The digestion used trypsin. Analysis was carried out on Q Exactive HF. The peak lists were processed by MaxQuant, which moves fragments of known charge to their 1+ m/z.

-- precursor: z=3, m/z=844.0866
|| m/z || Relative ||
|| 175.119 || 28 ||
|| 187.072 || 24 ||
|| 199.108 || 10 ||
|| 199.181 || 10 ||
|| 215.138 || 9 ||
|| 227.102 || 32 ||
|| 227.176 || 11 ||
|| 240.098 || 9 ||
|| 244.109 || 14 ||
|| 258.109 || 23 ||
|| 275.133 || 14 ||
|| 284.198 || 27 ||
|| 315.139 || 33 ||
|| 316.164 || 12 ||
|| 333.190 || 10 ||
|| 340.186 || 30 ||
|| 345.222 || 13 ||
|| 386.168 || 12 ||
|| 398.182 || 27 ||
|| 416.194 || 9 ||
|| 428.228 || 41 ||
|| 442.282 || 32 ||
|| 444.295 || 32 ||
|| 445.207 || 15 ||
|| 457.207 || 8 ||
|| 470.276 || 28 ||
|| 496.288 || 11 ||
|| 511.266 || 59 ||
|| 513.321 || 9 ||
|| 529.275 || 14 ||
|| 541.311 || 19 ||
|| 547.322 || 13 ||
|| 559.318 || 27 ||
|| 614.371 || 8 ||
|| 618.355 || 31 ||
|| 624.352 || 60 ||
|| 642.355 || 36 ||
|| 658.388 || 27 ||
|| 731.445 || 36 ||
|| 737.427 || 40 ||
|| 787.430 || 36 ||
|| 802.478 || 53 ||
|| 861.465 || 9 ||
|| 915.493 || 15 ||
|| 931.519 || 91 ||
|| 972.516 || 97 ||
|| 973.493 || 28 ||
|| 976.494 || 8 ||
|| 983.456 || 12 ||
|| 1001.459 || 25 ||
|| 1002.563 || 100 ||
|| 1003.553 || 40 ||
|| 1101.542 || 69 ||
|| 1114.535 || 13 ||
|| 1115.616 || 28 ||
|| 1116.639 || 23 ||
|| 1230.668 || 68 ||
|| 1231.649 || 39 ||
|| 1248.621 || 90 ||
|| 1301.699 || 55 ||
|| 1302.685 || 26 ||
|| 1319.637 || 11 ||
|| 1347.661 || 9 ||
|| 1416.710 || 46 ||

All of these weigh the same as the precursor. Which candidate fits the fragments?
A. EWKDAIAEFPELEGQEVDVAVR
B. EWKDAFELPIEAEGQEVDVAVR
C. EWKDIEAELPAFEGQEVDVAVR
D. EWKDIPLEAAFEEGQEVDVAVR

Candidate C. Matched b and y ions: 9 for A, 9 for B, 14 for C and 9 for D.

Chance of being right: 99%
Fragment ions:
175.119,y(1)
316.164,internal PAF
340.186,internal ELP
345.222,y(3)
444.295,y(4)
445.207,internal PAFE
541.311,y(5)-H2O
559.318,y(5)
658.388,y(6)
787.430,y(7)
915.493,y(8)
972.516,y(9)
983.456,b(8)-H2O
1001.459,b(8)
1101.542,y(10)
1114.535,b(9)
1248.621,y(11)
1319.637,y(12)
1416.710,y(13)